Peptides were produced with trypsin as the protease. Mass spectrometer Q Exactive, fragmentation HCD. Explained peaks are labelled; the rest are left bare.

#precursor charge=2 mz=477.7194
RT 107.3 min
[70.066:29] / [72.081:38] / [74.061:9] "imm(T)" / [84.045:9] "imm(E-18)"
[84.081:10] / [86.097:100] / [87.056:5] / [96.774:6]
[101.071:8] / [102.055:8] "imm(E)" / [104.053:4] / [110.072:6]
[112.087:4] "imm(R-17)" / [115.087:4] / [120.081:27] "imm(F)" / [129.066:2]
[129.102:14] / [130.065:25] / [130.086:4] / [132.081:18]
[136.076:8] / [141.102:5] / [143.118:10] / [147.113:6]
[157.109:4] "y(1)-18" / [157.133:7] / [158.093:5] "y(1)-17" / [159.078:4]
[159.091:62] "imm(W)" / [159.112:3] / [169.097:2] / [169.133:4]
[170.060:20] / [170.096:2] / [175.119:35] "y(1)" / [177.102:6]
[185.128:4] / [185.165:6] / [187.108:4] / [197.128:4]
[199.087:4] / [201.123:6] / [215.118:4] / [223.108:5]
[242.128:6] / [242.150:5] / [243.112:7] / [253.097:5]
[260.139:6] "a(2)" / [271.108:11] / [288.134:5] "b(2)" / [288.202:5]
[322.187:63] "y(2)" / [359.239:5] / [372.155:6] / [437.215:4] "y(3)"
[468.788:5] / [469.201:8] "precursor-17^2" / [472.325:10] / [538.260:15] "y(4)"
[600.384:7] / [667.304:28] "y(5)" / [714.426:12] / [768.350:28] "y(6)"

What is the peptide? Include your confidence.
#1 WTETDFR - 99%

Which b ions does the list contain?
b2.